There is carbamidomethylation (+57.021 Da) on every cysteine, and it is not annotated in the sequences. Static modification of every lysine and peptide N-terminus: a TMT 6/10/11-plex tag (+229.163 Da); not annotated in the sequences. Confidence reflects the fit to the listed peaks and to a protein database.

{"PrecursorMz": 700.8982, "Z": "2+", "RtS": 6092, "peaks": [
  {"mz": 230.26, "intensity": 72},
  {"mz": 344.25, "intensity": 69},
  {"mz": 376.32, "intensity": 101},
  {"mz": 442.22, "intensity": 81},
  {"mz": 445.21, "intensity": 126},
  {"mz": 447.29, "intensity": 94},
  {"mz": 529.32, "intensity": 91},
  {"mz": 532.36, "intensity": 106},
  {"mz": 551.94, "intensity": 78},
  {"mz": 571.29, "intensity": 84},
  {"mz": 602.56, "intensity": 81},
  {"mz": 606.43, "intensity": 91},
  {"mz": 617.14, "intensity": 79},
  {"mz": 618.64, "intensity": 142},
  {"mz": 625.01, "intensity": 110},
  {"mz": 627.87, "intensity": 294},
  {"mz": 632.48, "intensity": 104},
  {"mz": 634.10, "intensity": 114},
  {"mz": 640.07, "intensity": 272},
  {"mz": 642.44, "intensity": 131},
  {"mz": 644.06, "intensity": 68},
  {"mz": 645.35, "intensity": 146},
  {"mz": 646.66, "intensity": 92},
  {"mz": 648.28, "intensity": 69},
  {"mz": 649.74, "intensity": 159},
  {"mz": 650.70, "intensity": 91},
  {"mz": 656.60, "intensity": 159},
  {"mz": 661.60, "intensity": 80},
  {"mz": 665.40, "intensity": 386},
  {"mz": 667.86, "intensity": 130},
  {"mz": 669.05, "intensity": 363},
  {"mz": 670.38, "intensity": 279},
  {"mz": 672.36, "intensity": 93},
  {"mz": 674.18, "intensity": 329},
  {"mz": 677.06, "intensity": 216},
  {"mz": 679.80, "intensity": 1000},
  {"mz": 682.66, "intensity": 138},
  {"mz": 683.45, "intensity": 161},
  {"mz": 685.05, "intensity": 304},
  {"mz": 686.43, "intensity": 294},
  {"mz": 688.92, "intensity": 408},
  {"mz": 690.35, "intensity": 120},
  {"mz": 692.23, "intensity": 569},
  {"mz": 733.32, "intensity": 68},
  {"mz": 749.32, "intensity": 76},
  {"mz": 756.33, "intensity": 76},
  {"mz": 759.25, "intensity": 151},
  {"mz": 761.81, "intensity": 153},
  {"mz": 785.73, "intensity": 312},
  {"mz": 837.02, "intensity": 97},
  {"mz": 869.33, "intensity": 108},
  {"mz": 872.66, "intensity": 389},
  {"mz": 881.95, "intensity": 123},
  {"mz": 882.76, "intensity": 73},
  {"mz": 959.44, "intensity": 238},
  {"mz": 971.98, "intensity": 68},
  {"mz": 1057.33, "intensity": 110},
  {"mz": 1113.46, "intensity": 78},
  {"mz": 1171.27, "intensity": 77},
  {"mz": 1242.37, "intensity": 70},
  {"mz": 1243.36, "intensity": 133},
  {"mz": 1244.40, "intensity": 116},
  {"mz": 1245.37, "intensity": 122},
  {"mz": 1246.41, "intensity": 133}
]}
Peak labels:
- 442.22: y4
- 529.32: y5 +S
- 642.44: y6 +I
- 756.33: y7 +N
- 869.33: y8 +L
- 1057.33: y10 +GM
- 344.25: b1 +N
- 532.36: b3 +GM
- 645.35: b4 +L
- 759.25: b5 +N
- 872.66: b6 +I
- 959.44: b7 +S
- 617.14: a4
- 692.23: precursor-H2O 2+
What it could be:
  NGMLNISPIGR (high, 99%)
Elemental formula: C57[13C]4H106N17[15N]O17S
Theoretical neutral mass: 1399.7809 Da
Share of listed intensity explained: 22%
Cleavages seen: 6 of 10
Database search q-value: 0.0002
Source protein: Phosphomannomutase 1 (PMM1, Q92871)
Position in protein: 133-143
Species: Homo sapiens
Measured neutral mass: 1399.782 Da

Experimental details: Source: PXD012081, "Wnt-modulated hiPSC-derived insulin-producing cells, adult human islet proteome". Origin (species): Homo sapiens. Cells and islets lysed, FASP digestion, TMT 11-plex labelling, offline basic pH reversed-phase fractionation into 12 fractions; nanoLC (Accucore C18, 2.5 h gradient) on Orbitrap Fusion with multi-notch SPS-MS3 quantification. Digestion of the proteins employed trypsin. Instrument = Orbitrap Fusion; fragmentation = CID. Fragments were measured at unit resolution, so match them within 0.5 m/z.